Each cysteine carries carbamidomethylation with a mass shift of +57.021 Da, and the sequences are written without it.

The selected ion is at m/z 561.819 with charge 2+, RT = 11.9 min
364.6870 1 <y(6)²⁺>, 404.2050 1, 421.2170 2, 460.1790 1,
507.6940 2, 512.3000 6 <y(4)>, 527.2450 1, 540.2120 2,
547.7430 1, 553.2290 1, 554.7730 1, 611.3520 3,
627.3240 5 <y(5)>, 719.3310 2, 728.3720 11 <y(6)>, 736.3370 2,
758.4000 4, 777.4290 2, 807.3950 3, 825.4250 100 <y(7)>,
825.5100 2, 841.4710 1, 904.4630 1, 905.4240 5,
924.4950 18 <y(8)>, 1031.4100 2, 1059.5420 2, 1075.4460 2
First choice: VVVPTN[Deamidated]SHIR - 0.99
Elemental formula: C49H83N15O15; Monoisotopic mass: 1121.6193 Da; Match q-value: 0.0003; Observed mass: 1121.623 Da; Order not fixed by the main ion series: S7-R10

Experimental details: Taxon: Phytophthora nicotianae. Sample details: material: zoospore flagella membrane fraction; time: zoospore stage; medium: V8 liquid medium, then 2% water agar for 7 days, zoospores released in water; extract: membrane-enriched (Mem-PER), SDS-PAGE gel band in-gel tryptic digest. Protease: trypsin. The mass spectrometer was timsTOF Pro.